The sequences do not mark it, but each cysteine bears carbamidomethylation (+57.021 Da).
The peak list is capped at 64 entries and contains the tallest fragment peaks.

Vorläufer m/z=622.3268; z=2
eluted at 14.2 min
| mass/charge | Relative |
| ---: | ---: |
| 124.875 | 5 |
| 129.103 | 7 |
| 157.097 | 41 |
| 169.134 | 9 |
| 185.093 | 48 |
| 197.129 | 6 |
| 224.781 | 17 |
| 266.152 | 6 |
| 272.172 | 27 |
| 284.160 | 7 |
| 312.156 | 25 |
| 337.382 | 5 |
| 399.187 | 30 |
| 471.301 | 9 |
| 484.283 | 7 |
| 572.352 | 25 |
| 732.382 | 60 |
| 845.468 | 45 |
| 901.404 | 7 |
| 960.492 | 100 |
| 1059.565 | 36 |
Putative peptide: SPVDICTAKPR
Match confidence: confident
Could also be: none close
Mods: only the fixed ones; Elemental formula: C52H90N16O17S; Monoisotopic mass: 1242.6391 Da; Precursor error: -0.0 ppm; Cleavages seen: 7 of 10; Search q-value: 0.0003; Source protein: Antithrombin-III (SERPINC1, P01008); Protein positions: 35-45; Protein's organism: Homo sapiens; Precursor neutral mass: 1242.639 Da; Peptide ends: one end was not made by the enzyme; Residues the ladder does not order: S1-P2, A8-K9, P10-R11
Identified fragments:
a2 157.097
PV-CO internal 169.134
b2 185.093
PV internal 197.129
b3-H2O 266.152
y2 272.172
b3 284.160
PVD internal 312.156
b4 399.187
y4 471.301
y5 572.352
y6 732.382
y7 845.468
y8 960.492
y9 1059.565

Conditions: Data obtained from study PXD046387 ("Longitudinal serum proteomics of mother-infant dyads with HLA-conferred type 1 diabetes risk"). Organism of origin: Homo sapiens. Recorded for this sample: material: serum; clinical group: HLA-conferred type 1 diabetes risk. Digestion protease: trypsin. Fragmentation was carried out by HCD, with Q Exactive HF as the instrument.